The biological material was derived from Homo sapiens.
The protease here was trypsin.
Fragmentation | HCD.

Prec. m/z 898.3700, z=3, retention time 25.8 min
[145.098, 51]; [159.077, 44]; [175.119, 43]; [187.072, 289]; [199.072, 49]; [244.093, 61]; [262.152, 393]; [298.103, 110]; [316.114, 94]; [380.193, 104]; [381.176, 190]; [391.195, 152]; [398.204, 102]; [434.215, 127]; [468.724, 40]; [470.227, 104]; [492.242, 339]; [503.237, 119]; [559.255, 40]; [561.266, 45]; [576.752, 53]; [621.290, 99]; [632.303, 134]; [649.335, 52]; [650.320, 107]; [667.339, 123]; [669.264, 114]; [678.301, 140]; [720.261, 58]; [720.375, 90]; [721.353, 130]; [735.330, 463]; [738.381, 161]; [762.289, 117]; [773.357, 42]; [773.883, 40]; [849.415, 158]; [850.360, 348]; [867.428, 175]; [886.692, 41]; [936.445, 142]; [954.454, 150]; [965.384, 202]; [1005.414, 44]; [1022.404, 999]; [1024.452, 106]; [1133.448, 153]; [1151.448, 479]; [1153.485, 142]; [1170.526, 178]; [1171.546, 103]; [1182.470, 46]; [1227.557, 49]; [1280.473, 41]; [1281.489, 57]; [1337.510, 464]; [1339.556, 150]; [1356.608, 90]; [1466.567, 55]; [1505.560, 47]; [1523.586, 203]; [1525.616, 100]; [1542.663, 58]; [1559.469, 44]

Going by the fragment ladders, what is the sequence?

With m/z 898.3700 and charge 3+, the precursor has a neutral mass of 2692.088 Da.

For the y series, read from the C-terminus and start from water plus a proton (19.018):
y1 175.119: +156.101 = R
y2 262.152: +87.033 = S
y3 391.195: +129.043 = E
y4 492.242: +101.047 = T
y5 621.290: +129.048 = E
y6 678.301: +57.011 = G
y7 735.330: +57.029 = G
y8 850.360: +115.030 = D
y9 965.384: +115.024 = D
y10 1022.404: +57.020 = G
y11 1151.448: +129.044 = E
y12 1280.473: +129.025 = E
y13 1337.510: +57.037 = G
y14 1466.567: +129.057 = E
y15 1523.586: +57.019 = G
Remainder from the last y ion to MH+: 1169.51 = an unresolved gap

b ladder, starting at 1.007 for a proton, read from the N-terminus:
b? 398.204: +397.197 = an unresolved gap
b? 667.339: +269.135 = an unresolved gap
b? 738.381: +71.042 = A
b? 867.428: +129.047 = E
b? 954.454: +87.026 = S
b? 1170.526: +216.072 = a gap consistent with D + T, or E + S
b? 1227.557: +57.031 = G
b? 1356.608: +129.051 = E
b? 1542.663: +186.055 = a gap consistent with A + D, or E + G

These singly charged ions give only part of the sequence: {397.197}{269.135}AES{216.072}GEGEEGDDGGETESR.

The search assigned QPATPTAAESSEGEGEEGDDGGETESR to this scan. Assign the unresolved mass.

397.197: QPAT, 397.196 by calculation
269.135: PTA, 269.138 by calculation
216.072: SE, 216.075 by calculation
The whole peptide comes to 2692.086 Da, against 2692.088 measured.

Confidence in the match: confident
Explained peaks:
internal EG-CO 159.077
y1 175.119
internal EG 187.072
internal GEG 244.093
y2 262.152
internal EGE-H2O 298.103
internal EGE 316.114
b4-H2O 380.193
b4-NH3 381.176
y3 391.195
b4 398.204
internal PTAAE 470.227
y4 492.242
y5 621.290
b7-H2O 649.335
b7-NH3 650.320
b7 667.339
y13^2+ 669.264
y6 678.301
b8-H2O 720.375
b8-NH3 721.353
y7 735.330
b8 738.381
y15^2+ 762.289
b9-H2O 849.415
y8 850.360
b9 867.428
b10-H2O 936.445
b10 954.454
y9 965.384
y10 1022.404
b11-NH3 1024.452
y11-H2O 1133.448
y11 1151.448
b12-NH3 1153.485
b12 1170.526
b13 1227.557
y12 1280.473
y13 1337.510
b14-NH3 1339.556
b14 1356.608
y14 1466.567
y15-H2O 1505.560
y15 1523.586
b16-NH3 1525.616
b16 1542.663